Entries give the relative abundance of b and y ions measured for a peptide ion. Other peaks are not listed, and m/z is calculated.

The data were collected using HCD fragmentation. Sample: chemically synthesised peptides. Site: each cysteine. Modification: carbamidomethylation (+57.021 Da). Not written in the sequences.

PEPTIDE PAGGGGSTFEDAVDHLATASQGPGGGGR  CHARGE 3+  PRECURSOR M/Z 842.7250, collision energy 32
169.097/801 b2+
175.119/390 y1+
226.119/412 b3+
232.140/42 y2+
283.140/220 b4+
289.162/29 y3+
340.162/198 b5+
346.183/53 y4+
397.183/166 b6+
403.205/71 y5+
422.207/25 y10++
484.215/76 b7+
500.258/108 y6+
508.249/28 y12++
557.279/356 y7+
585.263/217 b8+
633.321/298 y14++
685.338/107 y8+
690.834/55 y15++
699.800/315 b15++
756.342/166 b16++
772.370/418 y9+
775.887/103 y17++
791.860/58 b17++
833.401/302 y18++
944.454/545 y11+
971.456/265 y20++
976.401/199 b11+
985.448/78 b21++
1015.492/999 y12+
1021.980/282 y21++
1047.438/52 b12+
1062.485/9 b23++
1065.496/131 y22++
1094.007/73 y23++
1122.517/12 y24++
1128.576/393 y13+
1146.506/99 b13+
1151.028/116 y25++
1179.539/562 y26++
1215.057/212 y27++
1261.533/86 b14+
1265.635/80 y14+
1380.661/145 y15+
1479.730/14 y16+
1550.767/56 y17+

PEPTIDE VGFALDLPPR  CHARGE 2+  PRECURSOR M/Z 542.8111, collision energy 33
157.097/89 b2+
175.119/139 y1+
272.172/67 y2+
304.166/274 b3+
369.224/672 y3+
375.203/91 b4+
482.309/999 y4+
488.287/11 b5+
597.336/672 y5+
603.314/23 b6+
710.420/637 y6+
781.457/577 y7+
928.525/122 y8+
985.547/421 y9+

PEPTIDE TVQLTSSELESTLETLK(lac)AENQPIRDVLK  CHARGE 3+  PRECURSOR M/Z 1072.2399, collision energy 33
147.113/168 y1+
201.123/492 b2+
260.197/121 y2+
329.182/999 b3+
359.265/115 y3+
442.266/175 b4+
474.292/44 y4+
543.314/72 b5+
630.346/23 b6+
630.393/125 y5+
641.859/25 y11++
741.917/33 y12++
798.459/28 y13++
840.530/413 y7+
848.983/60 y14++
913.505/78 y15++
968.589/78 y8+
970.047/72 y16++
1020.570/78 y17++
1064.086/233 y18++
1082.632/247 y9+
1128.608/255 y19++
1185.150/221 y20++
1211.674/247 y10+
1249.671/97 y21++
1276.627/36 b12+
1282.711/473 y11+
1293.163/188 b23++
1293.187/188 y22++
1336.703/296 y23++
1387.227/289 y24++
1443.769/141 y25++
1482.828/319 y12+
1595.911/139 y13+
1696.959/169 y14+
1826.002/146 y15+
1939.086/53 y16+

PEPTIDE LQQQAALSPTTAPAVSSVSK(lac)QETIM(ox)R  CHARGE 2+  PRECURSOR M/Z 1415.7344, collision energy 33
175.119/333 y1+
242.150/690 b2+
370.208/562 b3+
536.286/260 y4+
569.304/370 b5+
640.341/791 b6+
753.425/377 b7+
840.457/293 b8+
1080.535/378 y8+
1266.636/319 y10+
1353.668/398 y11+
1452.736/226 y12+
1620.826/999 y14+
1991.011/622 y18+

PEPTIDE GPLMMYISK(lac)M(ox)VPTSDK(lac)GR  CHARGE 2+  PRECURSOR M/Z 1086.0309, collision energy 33
155.081/176 b2+
175.119/115 y1+
232.140/68 y2+
268.166/275 b3+
399.206/151 b4+
432.257/412 y3+
530.247/85 b5+
547.275/63 b9++
547.283/63 y4+
634.315/69 y5+
693.310/95 b6+
735.363/31 y6+
806.394/45 b7+
832.416/999 y7+
931.484/258 y8+
1078.520/180 y9+
1240.577/30 b10+
1278.636/85 y10+
1365.668/311 y11+
1478.752/196 y12+
1641.815/136 y13+
1772.856/39 y14+

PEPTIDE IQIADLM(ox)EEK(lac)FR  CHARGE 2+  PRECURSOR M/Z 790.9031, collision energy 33
175.119/176 y1+
242.150/999 b2+
322.187/73 y2+
355.234/133 b3+
426.271/16 b4+
464.216/14 y6++
520.758/18 y7++
522.303/115 y3+
541.298/28 b5+
651.346/115 y4+
670.332/10 y10++
780.389/192 y5+
927.424/140 y6+
1040.508/171 y7+
1155.535/243 y8+
1226.572/343 y9+
1339.656/325 y10+
1467.715/11 y11+

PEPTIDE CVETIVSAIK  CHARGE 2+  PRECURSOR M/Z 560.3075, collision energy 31
147.113/999 y1+
259.171/66 y5++
260.106/825 b2+
260.197/279 y2+
331.234/13 y3+
389.149/105 b3+
418.266/405 y4+
430.758/32 y8++
517.334/266 y5+
630.419/134 y6+
731.466/194 y7+
860.509/386 y8+

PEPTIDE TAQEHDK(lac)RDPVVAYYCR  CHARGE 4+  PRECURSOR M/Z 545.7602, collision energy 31
173.092/239 b2+
175.119/246 y1+
301.151/4 b3+
385.179/119 b9+++
417.530/36 b10+++
450.553/19 b11+++
500.254/9 y11+++
519.752/38 b8++
567.252/104 b5+
577.265/815 b9++
625.792/402 b10++
627.297/79 y14+++
649.819/3 y10++
675.326/999 b11++
682.279/73 b6+
693.662/18 y16+++
724.860/302 b12++
760.379/178 b13++
875.920/16 y13++
882.395/42 b7+
1038.496/4 b8+
1153.523/49 b9+
1349.644/10 b11+

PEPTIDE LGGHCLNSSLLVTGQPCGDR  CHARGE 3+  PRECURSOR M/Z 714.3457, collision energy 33
175.119/673 y1+
228.134/113 b3+
302.629/118 y5++
445.693/101 y8++
463.711/95 b9++
507.198/78 y4+
604.251/535 y5+
638.308/73 b6+
752.351/107 b7+
752.365/107 y14++
789.331/591 y7+
890.378/999 y8+
926.415/237 b9+
989.447/533 y9+
1039.499/377 b10+
1102.531/139 y10+
1152.583/189 b11+

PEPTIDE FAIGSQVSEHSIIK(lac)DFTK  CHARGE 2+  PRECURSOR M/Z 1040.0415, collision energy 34
147.113/390 y1+
219.113/988 b2+
248.160/615 y2+
389.218/123 b4+
395.229/517 y3+
510.256/556 y4+
604.309/183 b6+
685.359/115 b13++
703.377/86 b7+
710.372/999 y5+
823.456/569 y6+
845.936/157 y14++
874.447/321 y15++
930.989/267 y16++
936.540/220 y7+
966.989/104 b17++
1023.572/529 y8+
1143.543/122 b11+
1160.631/471 y9+
1256.627/236 b12+
1289.674/232 y10+
1369.711/340 b13+
1376.706/799 y11+
1475.774/400 y12+
1569.827/209 b14+
1684.854/189 b15+
1690.865/101 y14+
1747.886/217 y15+

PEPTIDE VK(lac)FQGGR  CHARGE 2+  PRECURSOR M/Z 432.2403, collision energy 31
175.119/42 y1+
232.140/16 y2+
282.648/6 y5++
288.163/1 b4++
289.162/145 y3+
300.192/328 b2+
316.674/1 b5++
382.706/165 y6++
417.220/201 y4+
447.260/37 b3+
564.289/999 y5+
575.319/3 b4+
632.340/1 b5+
689.362/1 b6+
764.405/259 y6+

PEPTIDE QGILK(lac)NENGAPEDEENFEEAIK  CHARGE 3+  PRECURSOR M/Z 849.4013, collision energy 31
147.113/999 y1+
186.087/250 b2+
260.197/167 y2+
295.163/31 y5++
299.171/476 b3+
331.234/100 y3+
363.711/46 b6++
412.255/259 b4+
460.277/256 y4+
490.240/16 y8++
513.764/113 b9++
549.283/70 b10++
612.275/41 y10++
612.372/234 b5+
725.323/545 y12++
760.841/11 y13++
846.373/26 y15++
855.457/128 b7+
969.500/63 b8+
979.473/186 y8+
1026.521/24 b9+
1097.559/182 b10+
1108.516/164 y9+
1200.546/57 b21++
1209.569/18 y21++
1223.543/184 y10+
1323.654/133 b12+
1352.585/70 y11+
1449.638/190 y12+

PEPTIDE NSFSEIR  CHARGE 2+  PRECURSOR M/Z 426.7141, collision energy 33
175.119/999 y1+
202.082/72 b2+
288.203/140 y2+
504.278/254 y4+
738.378/456 y6+

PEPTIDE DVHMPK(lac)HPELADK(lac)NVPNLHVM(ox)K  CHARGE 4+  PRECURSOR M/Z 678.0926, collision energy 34
147.113/259 y1+
215.103/47 b2+
294.148/87 y2+
352.162/534 b3+
427.731/342 y7++
483.202/259 b4+
530.276/80 y4+
534.287/178 y9++
572.266/133 b9++
586.282/61 b14+++
628.808/181 b10++
643.360/66 y5+
664.327/170 b11++
721.840/236 b12++
757.403/70 y6+
780.371/97 b6+
821.898/214 b13++
854.455/999 y7+
878.920/421 b14++
917.430/203 b7+
1067.567/61 y9+
1442.673/75 b12+